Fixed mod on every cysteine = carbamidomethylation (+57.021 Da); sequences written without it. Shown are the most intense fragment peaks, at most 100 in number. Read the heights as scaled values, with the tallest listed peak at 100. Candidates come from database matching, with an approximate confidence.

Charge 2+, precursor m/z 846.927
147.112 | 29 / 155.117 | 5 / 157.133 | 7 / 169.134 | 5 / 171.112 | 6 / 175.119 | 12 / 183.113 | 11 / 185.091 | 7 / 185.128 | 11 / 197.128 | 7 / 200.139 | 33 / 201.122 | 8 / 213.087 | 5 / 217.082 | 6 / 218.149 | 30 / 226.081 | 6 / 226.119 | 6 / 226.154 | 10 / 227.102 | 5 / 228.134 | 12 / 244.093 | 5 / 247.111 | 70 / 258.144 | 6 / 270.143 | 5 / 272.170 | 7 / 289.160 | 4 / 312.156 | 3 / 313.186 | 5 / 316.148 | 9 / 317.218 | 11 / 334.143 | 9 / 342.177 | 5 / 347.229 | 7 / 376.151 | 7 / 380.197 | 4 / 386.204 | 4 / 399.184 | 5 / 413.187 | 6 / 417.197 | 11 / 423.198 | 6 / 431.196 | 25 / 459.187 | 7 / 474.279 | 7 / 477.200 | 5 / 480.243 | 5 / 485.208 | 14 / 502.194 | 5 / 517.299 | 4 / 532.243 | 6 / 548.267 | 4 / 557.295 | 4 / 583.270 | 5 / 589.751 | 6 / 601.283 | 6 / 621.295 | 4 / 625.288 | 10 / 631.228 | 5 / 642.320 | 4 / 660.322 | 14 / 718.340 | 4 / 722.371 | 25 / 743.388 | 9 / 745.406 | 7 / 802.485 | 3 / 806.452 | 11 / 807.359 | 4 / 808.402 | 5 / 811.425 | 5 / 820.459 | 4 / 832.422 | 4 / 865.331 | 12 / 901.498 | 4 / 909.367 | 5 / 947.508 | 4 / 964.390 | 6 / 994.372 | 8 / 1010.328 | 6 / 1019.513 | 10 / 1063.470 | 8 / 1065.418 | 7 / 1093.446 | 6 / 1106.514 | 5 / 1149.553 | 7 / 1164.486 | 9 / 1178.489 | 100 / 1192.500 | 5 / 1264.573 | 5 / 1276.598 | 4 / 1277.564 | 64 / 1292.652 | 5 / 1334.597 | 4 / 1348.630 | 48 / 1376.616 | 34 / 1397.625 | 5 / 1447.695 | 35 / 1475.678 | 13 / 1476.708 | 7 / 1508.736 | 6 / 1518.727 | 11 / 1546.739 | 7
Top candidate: LAESFEDRDDVVVAK
P(correct): 0.99
Modifications: none
Formula: C73H117N19O27
Protein: protein disulfide-isomerase (g.27570, A0A1B6G600)
Residues: 142-156
Residues whose order the peaks leave open: L1-A2, E3-S4, E6-D7
Annotated peaks: y1 (147.112), a2 (157.133), b2 (185.128), y2-18 (200.139), y2-17 (201.122), y2 (218.149), y3 (317.218), b9^2 (532.243), b5 (548.267), b10^2 (589.751), y7 (745.406), y8 (901.498), b9 (1063.470), b10 (1178.489), b11 (1277.564), y11 (1292.652), a12 (1348.630), b12 (1376.616), a13 (1447.695), b13 (1475.678), y13 (1508.736), b14 (1546.739)

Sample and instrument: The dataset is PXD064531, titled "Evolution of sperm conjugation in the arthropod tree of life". Sample conditions: organism: Cuerna striata; material: spermatostyles (pooled from several males); extract: SDS-PAGE gel slice, in-gel tryptic digest; fraction: gel slice 2. Digestion enzyme: trypsin. Recorded on Orbitrap Fusion Lumos.